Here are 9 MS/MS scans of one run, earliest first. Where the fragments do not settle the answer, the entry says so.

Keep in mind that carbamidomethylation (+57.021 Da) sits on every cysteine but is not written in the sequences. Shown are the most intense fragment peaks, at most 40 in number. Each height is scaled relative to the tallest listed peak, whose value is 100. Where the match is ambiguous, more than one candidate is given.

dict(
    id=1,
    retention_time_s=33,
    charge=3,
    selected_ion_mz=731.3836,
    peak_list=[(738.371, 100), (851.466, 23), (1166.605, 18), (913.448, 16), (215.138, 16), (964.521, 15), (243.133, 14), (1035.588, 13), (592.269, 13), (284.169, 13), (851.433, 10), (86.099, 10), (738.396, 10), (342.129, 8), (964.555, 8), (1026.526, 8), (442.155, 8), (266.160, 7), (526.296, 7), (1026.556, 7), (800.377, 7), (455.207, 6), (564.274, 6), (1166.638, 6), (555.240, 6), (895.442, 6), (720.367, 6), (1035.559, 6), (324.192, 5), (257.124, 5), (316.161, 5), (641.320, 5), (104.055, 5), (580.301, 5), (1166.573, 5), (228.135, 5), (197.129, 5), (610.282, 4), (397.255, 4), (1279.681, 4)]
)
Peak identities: 284.169 [y2 +HK], 397.255 [y3 +L], 526.296 [y4 +E], 641.320 [y5 +D], 738.371 [y6 +P], 851.466 [y7 +L], 964.555 [y8 +L], 1035.588 [y9 +A], 1166.638 [y10 +M], 243.133 [b2 +EL], 800.377 [b7], 913.448 [b8 +L], 1026.556 [b9 +I], 266.160 [y2-18], 720.367 [y6-18], 324.192 [b3-18], 580.301 [b5-18], 895.442 [b8-18], 215.138 [a2], 228.135 [internal VQ], 257.124 [internal QQ], 342.129 [internal PDE], 592.269 [internal PDELH], 86.099 [immonium L/I], 104.055 [immonium M]
Proposed peptide: ELVQQSDLIMALLPDELHK
ID confidence: 99%
Alternative assignments: n/a

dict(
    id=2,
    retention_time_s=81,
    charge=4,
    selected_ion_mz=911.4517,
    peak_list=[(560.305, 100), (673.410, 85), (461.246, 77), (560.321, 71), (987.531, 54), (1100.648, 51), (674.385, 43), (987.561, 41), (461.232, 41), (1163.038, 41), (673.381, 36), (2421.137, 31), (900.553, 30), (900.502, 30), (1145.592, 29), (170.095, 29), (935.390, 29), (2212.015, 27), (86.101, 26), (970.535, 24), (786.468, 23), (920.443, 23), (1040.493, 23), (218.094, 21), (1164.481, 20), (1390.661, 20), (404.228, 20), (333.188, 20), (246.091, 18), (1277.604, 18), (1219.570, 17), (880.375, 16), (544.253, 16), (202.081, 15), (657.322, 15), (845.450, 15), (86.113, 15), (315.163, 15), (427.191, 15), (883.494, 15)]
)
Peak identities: 333.188 [y3 +GTR], 404.228 [y4 +A], 461.246 [y5 +G], 560.321 [y6 +V], 673.410 [y7 +I], 786.468 [y8 +L], 246.091 [b2 +NM], 880.375 [b8], 1277.604 [b12], 883.494 [y9-17], 987.531 [y18-18^2+], 218.094 [a2]
Proposed peptide: NMPQNSHAIGNIIGGFM[Oxidation]QANYNLLKNLIVGAGTR
ID confidence: 90%
Alternative assignments: n/a

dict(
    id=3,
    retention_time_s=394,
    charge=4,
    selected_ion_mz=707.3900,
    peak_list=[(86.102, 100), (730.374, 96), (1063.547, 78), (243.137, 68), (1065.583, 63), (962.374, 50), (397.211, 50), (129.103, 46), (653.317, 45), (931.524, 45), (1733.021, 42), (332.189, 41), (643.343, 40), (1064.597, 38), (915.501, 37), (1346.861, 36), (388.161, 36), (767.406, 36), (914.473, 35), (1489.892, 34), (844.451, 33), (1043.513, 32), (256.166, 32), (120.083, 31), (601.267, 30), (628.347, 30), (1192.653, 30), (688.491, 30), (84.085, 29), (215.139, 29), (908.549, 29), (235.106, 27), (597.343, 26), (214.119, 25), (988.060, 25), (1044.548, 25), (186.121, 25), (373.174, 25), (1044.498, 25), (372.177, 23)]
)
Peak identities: 332.189 [y4], 908.549 [y17^2+], 186.121 [b3^2+ +KEI], 129.103 [y1-18], 120.083 [immonium F]
Proposed peptide: KEIDSFYQAFNHPLRPLLLIVGGAK
ID confidence: 60%
Alternative assignments: n/a

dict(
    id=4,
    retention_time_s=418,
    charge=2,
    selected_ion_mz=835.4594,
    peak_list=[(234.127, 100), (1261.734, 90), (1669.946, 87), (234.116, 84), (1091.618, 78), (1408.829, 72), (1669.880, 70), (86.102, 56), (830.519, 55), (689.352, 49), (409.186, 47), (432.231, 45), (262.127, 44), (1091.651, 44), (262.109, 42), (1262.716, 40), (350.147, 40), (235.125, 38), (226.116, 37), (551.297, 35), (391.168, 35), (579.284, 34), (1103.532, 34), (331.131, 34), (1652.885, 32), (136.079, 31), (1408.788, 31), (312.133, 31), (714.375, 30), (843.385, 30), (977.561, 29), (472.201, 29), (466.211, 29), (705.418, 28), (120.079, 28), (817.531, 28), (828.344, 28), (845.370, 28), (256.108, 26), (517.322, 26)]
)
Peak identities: 830.519 [y7], 1091.651 [y9 +NF], 1261.734 [y11 +GL], 1408.829 [y12 +F], 409.186 [b3 +NFF], 466.211 [b4 +G], 579.284 [b5 +L], 234.127 [a2], 551.297 [a5], 120.079 [immonium F]
Proposed peptide: NFFGLNFSLLEIKK
ID confidence: 90%
Alternative assignments: n/a

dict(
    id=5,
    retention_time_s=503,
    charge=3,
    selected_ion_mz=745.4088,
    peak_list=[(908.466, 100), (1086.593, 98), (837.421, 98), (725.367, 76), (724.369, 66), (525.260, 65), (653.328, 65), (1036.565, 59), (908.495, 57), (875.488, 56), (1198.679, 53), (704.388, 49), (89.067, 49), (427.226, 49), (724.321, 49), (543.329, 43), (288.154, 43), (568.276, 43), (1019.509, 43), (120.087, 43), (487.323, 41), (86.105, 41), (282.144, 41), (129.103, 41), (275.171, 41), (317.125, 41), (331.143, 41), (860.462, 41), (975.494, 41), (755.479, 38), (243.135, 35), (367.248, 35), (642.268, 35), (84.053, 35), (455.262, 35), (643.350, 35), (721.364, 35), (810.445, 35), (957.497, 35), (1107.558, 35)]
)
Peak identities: 275.171 [y3 +GAK], 525.260 [y5 +SY], 653.328 [y6 +Q], 724.369 [y7 +A], 908.495 [y9 +AL], 755.479 [b7], 1198.679 [b11], 129.103 [y1-18], 1019.509 [y10-17], 317.125 [internal GVC], 331.143 [internal CLG]
Proposed peptide: KFPILGVCLGLQALAQSYGAK
ID confidence: 90%
Alternative assignments: n/a

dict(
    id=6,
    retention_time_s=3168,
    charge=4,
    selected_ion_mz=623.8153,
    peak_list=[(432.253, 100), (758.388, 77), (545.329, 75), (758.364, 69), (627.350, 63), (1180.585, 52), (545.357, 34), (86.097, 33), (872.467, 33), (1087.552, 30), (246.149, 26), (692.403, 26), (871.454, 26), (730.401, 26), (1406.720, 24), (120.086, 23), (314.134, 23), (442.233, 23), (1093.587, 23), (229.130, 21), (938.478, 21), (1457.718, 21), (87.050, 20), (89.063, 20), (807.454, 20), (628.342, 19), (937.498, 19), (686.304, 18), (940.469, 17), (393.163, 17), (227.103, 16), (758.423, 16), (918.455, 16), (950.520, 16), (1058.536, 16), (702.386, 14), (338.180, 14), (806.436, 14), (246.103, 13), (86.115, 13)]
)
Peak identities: 432.253 [y4], 692.403 [y6 +FL], 806.436 [y7 +N], 937.498 [y8 +M], 1093.587 [y10 +GV], 1406.720 [y13 +PES], 627.350 [b5], 758.388 [b6 +M], 871.454 [b7 +I], 229.130 [y2-17], 1180.585 [y21-17^2+], 227.103 [internal PE], 314.134 [internal PES], 393.163 [internal MNF], 86.097 [immonium L/I]
Proposed peptide: DRLLEMISQPESGVMNFLSVAR
ID confidence: 90%
Alternative assignments: n/a

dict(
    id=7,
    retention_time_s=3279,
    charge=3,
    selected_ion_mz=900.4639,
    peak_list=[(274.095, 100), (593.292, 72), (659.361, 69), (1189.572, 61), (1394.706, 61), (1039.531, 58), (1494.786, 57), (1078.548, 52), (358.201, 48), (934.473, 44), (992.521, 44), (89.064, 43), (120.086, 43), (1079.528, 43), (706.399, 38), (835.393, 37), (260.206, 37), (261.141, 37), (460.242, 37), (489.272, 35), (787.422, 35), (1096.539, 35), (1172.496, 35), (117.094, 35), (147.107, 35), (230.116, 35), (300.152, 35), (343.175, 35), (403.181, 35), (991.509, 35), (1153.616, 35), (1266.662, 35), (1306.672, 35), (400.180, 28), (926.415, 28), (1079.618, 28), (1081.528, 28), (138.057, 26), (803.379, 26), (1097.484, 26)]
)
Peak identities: 489.272 [y4], 659.361 [y6 +GI], 787.422 [y7 +Q], 934.473 [y8 +F], 991.509 [y9 +G], 1078.548 [y10 +S], 926.415 [b8], 1039.531 [b9 +L], 1394.706 [b12 +LLE], 358.201 [y3-17], 1189.572 [y11-17], 400.180 [internal GIND]
Proposed peptide: ADFLLDNHLLLEVQSGFQGINDIK
ID confidence: 90%
Alternative assignments: n/a

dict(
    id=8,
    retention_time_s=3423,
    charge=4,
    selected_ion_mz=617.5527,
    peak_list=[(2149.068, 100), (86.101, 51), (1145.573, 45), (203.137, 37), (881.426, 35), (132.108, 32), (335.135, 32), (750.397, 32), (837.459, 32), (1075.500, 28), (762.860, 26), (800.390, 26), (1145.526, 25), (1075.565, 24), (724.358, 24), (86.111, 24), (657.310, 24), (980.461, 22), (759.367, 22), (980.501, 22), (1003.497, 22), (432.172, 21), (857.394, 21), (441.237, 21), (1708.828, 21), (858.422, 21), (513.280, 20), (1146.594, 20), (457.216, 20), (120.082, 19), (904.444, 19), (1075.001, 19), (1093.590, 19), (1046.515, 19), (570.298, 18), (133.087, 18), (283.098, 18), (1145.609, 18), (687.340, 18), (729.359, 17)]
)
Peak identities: 750.397 [y6], 881.426 [y7 +M], 980.501 [y8 +V], 1093.590 [y9 +L], 762.860 [y13^2+], 1708.828 [y15 +AI], 570.298 [y15^3+], 759.367 [b9], 1075.565 [y9-18], 457.216 [internal ATHF], 120.082 [immonium F]
Proposed peptide: AAGSSLSGQAICDGVLVMATHFFK
ID confidence: 90%
Alternative assignments: n/a

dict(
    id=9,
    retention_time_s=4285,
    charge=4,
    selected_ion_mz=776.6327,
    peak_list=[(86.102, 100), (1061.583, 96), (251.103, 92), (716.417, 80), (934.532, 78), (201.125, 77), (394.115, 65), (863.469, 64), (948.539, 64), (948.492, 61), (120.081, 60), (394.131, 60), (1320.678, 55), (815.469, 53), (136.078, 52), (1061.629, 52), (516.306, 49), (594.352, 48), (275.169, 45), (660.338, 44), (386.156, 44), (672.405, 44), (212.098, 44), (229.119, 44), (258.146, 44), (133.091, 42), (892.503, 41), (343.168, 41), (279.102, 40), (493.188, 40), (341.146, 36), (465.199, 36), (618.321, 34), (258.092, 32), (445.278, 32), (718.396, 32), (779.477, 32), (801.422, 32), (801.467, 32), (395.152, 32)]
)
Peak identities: 275.169 [y2 +QK], 445.278 [y4 +GL], 516.306 [y5 +A], 716.417 [y7 +SI], 934.532 [y9 +AF], 660.338 [y12^2+ +PCQ], 229.119 [b2 +DL], 343.168 [b3 +N], 258.146 [y2-17], 201.125 [a2], 341.146 [internal PNE], 120.081 [immonium F]
Proposed peptide: DLNPNELEDVGLISAGFPCQAFSIAGLQK
ID confidence: 90%
Alternative assignments: n/a

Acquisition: Sample details: organism: Helicobacter pylori. Proteins were digested with trypsin.